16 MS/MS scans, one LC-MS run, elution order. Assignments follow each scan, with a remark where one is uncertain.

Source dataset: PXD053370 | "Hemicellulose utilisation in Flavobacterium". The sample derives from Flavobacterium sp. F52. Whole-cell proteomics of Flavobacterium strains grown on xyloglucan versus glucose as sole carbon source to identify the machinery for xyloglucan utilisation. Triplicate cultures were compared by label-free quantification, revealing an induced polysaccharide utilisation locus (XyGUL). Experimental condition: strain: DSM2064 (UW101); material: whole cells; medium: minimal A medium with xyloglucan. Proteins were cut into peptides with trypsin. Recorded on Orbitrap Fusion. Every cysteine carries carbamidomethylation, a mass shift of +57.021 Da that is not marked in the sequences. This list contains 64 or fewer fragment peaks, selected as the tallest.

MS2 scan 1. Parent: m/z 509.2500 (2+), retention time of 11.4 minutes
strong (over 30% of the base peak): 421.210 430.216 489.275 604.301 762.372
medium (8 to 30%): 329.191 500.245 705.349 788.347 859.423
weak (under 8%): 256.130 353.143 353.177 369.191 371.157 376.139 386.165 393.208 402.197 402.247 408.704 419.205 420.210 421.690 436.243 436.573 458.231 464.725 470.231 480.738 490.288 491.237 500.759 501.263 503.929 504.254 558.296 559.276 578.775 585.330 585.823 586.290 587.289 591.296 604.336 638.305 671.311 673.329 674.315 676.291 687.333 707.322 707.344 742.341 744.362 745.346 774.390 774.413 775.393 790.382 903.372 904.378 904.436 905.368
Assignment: unidentified

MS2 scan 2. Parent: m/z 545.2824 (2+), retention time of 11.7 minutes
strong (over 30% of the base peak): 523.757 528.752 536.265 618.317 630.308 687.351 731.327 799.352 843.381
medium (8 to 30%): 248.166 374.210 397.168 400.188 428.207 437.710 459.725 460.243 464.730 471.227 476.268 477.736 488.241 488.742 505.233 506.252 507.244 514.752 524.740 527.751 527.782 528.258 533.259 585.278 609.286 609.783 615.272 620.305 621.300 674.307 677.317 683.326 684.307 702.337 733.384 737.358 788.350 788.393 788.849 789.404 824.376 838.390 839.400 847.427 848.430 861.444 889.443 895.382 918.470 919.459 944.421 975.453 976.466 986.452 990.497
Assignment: VTTTGGGNNLR
Posterior probability: 0.85
Next best: something unlisted 0.15
Calculated mass: 1088.5574 Da
Intensity explained: 9%
Bond coverage: 5 of 10
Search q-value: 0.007
Labelled peaks: 460.243: b5 | 687.351: y7 | 788.393: y8 | 889.443: y9 | 990.497: y10

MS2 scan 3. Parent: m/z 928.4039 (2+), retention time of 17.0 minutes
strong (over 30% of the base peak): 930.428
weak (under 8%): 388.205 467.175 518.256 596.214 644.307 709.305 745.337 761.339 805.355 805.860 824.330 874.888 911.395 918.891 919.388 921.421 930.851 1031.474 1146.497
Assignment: YSDTEIDGGGVNEQNEK picked at isotope +1
Posterior probability: 0.90
Calculated mass: 1853.7915 Da
Intensity explained: 18%
Bond coverage: 7 of 16
Labelled peaks: 467.175: b4 | 518.256: y4 | 596.214: b5 | 709.305: b6 | 745.337: y14++ | 761.339: y6 | 824.330: b7 | 918.891: p-H2O++ | 919.388: p-NH3++ | 1031.474: y10 | 1146.497: y11

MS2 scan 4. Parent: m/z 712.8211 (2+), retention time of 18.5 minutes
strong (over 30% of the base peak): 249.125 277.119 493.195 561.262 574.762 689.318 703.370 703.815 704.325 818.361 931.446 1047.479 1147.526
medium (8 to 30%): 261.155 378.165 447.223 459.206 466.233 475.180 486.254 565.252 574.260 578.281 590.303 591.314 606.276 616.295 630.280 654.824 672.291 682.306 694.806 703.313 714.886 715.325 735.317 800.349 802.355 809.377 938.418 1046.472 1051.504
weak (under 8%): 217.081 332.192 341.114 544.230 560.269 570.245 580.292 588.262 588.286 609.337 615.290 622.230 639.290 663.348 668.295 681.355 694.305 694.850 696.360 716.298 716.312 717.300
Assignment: FETDLEQNDANK picked at isotope +1
Posterior probability: 0.90
Calculated mass: 1422.6263 Da
Intensity explained: 69%
Bond coverage: 9 of 11
Labelled peaks: 217.081: internal TD | 249.125: a2 | 261.155: y2 | 277.119: b2 | 332.192: y3 | 378.165: b3 | 447.223: y4 | 459.206: internal ETDL | 475.180: b4-H2O | 493.195: b4 | 544.230: y5-NH3 | 561.262: y5 | 565.252: y10-H2O++ | 574.260: y10++ | 574.762: y10++ iso1 | 578.281: a5 | 588.262: b5-H2O | 606.276: b5 | 630.280: y11-NH3++ | 672.291: y6-NH3 | 689.318: y6 | 703.313: p-H2O++ | 703.815: p-NH3++ | 717.300: b6-H2O | 735.317: b6 | 800.349: y7-H2O | 818.361: y7 | 931.446: y8 | 1046.472: y9 | 1047.479: y9 iso1 | 1147.526: y10

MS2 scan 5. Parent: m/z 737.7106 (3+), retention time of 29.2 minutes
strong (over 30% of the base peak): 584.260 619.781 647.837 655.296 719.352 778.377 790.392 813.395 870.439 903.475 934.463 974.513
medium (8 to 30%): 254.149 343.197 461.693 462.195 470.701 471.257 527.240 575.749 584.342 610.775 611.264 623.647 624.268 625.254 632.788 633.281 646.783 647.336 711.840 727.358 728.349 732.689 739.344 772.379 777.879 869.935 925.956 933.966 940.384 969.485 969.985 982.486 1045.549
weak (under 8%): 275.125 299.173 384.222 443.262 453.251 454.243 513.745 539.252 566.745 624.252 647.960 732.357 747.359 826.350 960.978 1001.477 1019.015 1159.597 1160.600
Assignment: unknown

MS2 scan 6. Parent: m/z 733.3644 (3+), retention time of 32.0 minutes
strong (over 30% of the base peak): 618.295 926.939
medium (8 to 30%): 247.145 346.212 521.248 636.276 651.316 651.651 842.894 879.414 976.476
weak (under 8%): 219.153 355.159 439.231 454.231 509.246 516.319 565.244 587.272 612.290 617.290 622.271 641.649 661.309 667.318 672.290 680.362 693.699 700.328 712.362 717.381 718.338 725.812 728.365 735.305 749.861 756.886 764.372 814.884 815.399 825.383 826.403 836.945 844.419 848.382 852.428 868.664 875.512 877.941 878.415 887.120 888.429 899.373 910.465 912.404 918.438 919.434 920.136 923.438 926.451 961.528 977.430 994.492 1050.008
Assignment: none found

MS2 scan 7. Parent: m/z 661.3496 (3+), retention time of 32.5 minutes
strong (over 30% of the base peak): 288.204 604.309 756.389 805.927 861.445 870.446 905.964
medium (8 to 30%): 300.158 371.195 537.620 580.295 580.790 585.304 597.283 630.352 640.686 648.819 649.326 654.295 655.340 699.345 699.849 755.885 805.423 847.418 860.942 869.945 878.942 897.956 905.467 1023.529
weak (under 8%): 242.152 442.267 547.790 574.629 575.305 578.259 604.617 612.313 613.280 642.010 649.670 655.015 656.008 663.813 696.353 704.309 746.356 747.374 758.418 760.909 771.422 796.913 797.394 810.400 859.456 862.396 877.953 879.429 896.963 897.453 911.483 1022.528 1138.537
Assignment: no reliable match

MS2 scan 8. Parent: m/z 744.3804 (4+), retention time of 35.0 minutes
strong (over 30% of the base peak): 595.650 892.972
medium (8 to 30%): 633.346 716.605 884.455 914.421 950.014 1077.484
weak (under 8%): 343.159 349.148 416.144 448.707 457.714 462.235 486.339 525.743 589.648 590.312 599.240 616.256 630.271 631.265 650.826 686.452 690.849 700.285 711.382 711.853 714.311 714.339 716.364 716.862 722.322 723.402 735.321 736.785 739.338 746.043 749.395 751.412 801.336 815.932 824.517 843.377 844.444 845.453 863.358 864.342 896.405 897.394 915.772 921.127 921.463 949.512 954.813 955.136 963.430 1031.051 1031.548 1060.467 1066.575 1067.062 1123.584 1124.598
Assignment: none found

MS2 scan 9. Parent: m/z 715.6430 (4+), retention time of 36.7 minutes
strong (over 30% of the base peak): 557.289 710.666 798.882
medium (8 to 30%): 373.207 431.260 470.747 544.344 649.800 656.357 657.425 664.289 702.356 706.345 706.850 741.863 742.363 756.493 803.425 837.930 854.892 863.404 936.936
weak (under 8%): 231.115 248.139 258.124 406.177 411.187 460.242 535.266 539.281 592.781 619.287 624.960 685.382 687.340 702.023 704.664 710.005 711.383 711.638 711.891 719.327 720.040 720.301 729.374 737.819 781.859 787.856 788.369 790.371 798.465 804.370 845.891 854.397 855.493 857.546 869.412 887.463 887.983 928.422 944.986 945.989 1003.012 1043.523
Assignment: no confident match

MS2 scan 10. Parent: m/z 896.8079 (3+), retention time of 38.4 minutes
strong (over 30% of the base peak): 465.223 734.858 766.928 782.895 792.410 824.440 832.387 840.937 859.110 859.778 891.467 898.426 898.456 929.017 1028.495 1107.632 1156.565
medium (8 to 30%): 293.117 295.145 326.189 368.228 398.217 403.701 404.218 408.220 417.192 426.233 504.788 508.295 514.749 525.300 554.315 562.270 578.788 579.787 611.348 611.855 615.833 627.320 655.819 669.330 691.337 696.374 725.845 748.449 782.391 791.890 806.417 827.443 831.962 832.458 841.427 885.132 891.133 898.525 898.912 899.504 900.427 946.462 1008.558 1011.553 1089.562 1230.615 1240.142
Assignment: no peptide assigned

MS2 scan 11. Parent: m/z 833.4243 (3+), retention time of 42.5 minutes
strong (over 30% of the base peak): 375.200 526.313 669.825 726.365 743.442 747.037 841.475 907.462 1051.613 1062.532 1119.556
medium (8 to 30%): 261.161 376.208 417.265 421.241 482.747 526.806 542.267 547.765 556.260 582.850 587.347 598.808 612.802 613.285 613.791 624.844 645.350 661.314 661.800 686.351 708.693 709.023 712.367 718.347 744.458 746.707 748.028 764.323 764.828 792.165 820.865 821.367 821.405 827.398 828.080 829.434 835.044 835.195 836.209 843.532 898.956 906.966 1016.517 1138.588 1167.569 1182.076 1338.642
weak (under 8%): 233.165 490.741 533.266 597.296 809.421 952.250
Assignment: no reliable match

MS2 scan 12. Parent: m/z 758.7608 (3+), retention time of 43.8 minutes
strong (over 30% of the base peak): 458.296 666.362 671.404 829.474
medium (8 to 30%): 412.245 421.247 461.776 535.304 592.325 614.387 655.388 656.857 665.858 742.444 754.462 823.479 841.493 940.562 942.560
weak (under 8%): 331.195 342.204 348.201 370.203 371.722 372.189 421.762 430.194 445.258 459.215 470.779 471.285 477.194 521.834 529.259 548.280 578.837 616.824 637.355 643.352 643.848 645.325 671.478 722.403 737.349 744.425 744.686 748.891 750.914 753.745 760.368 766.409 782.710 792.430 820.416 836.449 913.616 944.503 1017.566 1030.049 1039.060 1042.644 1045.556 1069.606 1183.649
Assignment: VVSILDKFDVLTNSISEGLPK
Posterior probability: 0.45
Next best: LLQELADLRRENSAITYLR 0.05; something unlisted 0.50
The evidence is split between these peptides.
Labelled peaks for the leading candidate: 766.409: b14++ | 944.503: y9 | 1017.566: b9 | 1030.049: y19-NH3++ | 1045.556: y10
Apparently also in the isolation window: HPLPPLVSVENFISAGGVPTLK [z=3] - 348.201: b3 | 445.258: b4 | 458.296: y4 | 614.387: y6 | 655.388: b6 | 671.404: y7 | 742.444: y8 | 754.462: b7 | 829.474: y9 | 841.493: b8 | 940.562: b9 | 942.560: y10 | 1069.606: b10 | 1183.649: b11

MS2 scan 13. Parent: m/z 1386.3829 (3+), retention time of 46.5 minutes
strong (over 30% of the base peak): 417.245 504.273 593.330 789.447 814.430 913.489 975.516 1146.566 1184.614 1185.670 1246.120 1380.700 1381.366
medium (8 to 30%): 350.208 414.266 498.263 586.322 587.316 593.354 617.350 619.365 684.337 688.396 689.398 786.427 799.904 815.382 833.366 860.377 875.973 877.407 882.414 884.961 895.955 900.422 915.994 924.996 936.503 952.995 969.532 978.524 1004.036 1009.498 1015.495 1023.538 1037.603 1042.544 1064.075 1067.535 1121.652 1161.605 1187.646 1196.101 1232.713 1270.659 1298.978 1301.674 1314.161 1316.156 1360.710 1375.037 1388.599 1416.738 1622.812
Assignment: none found

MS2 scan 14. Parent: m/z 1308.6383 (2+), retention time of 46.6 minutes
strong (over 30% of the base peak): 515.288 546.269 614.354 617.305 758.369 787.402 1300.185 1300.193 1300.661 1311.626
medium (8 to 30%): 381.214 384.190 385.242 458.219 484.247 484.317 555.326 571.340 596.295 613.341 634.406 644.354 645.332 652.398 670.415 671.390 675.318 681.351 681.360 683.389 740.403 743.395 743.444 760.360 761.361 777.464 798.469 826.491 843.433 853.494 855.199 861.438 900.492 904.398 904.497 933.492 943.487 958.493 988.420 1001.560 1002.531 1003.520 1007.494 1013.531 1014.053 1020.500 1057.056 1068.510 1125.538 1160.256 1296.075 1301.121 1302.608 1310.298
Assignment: unidentified
Part of the spectrum fits: VGVIWGAGIGGLETFQEEVMYYAK [z=2] - 381.214: y3 | 555.326: b5 | 675.318: y5 | 683.389: b7 | 853.494: b9

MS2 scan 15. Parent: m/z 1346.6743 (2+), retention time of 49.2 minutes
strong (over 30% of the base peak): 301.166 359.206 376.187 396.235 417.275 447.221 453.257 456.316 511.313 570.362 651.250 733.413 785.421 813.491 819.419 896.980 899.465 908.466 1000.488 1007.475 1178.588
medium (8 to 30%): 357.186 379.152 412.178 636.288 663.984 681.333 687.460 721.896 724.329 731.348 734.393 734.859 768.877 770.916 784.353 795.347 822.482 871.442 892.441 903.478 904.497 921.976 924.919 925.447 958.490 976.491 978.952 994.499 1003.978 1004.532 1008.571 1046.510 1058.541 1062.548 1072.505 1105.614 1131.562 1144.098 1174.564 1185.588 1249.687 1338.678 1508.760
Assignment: unknown

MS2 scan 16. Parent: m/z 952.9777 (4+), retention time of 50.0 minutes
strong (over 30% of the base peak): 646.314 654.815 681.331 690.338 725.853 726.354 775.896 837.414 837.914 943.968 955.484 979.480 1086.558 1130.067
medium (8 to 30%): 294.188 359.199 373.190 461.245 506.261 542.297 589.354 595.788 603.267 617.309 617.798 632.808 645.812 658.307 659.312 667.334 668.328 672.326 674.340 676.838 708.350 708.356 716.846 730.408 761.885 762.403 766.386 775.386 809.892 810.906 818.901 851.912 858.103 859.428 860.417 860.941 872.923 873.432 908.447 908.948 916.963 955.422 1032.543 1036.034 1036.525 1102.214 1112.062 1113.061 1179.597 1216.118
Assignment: no reliable match